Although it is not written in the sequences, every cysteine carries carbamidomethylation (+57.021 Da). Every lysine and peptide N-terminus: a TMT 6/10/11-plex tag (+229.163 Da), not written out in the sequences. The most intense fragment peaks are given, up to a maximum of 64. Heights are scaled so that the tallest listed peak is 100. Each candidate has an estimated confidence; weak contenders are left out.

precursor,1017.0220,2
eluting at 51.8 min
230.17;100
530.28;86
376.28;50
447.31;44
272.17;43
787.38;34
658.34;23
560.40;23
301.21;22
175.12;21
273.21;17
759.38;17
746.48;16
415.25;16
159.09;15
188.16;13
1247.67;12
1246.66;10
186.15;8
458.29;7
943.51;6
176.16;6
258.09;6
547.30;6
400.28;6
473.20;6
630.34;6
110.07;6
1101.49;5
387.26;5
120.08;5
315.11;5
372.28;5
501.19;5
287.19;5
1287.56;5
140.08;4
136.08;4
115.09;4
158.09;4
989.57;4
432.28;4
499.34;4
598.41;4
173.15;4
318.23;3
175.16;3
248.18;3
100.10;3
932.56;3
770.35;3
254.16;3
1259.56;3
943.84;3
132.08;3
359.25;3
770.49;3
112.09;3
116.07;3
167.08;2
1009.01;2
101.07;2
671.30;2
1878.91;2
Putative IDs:
1. ANDQEPCGWWLAK (99%)
Mods: only the fixed ones
Intensity explained: 71%
From protein: RNA-binding protein FXR1 (Fxr1, Q61584)
Position in protein: 71-83
Protein's organism: Mus musculus
Observed mass: 2032.029 Da
Residues whose order the peaks leave open: P6-C7
Labelled peaks:
230.17: tag ion
530.28: b3
376.28: y1
447.31: y2
787.38: b5
658.34: b4
560.40: y3
301.21: b1
273.21: a1
759.38: a5
746.48: y4
415.25: b2
159.09: imm. W
1247.67: y8 M+1
1246.66: y8
258.09: PC internal
630.34: a4
1101.49: b8
387.26: a2
315.11: PCG internal
501.19: PCGW internal
1287.56: b9
989.57: y6
932.56: y5
770.35: b5-17
359.25: y1-17
101.07: imm. Q

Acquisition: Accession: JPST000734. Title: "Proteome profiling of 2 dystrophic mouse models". Sample source (organism): Mus musculus. Recorded for this sample: strain: C57BL/6 background; material: tibialis anterior muscle; health: mixed: healthy and Duchenne muscular dystrophy models; time: 16 weeks of age; multiplexed genotypes: wild type, mdx, mdx52 (3 mice each); fraction: IEF fraction 43. The protein sample was treated with trypsin for digestion. Instrument and fragmentation method: Q Exactive, HCD.